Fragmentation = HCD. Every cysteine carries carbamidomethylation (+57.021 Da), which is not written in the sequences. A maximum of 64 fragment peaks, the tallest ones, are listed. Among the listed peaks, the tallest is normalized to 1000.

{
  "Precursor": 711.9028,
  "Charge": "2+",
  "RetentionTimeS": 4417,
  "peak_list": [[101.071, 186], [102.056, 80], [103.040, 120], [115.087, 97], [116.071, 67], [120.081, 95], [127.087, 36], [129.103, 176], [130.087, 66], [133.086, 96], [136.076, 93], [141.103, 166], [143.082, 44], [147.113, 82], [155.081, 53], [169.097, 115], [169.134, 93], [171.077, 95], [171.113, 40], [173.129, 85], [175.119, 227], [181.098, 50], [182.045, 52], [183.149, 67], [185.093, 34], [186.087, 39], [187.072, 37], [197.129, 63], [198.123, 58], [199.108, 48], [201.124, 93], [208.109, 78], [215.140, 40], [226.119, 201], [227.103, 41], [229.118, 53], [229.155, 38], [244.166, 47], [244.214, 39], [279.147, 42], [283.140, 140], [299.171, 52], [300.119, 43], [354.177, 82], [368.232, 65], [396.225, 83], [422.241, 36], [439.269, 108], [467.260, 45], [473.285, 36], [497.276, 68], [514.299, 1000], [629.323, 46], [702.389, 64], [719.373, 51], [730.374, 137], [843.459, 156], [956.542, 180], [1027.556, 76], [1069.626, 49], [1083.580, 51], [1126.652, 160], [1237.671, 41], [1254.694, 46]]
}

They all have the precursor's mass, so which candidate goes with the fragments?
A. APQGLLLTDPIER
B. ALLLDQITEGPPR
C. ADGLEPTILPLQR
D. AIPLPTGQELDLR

A, sequence APQGLLLTDPIER. Matched b and y ions: 11 for A, 1 for B, 2 for C and 1 for D.

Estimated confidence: very strong, 99%
Peaks accounted for:
101.071  imm. Q
102.056  imm. E
141.103  a2
169.097  b2
171.113  GL internal
175.119  y1
186.087  QG internal
197.129  LT-H2O internal
198.123  PQ-CO internal
215.140  LT internal
226.119  PQ internal
279.147  b3-H2O
283.140  PQG internal
299.171  QGL internal
354.177  b4
396.225  PQGL internal
439.269  a5
467.260  b5
497.276  y4-NH3
514.299  y4
629.323  y5
730.374  y6
843.459  y7
956.542  y8
1069.626  y9
1126.652  y10
1237.671  y11-NH3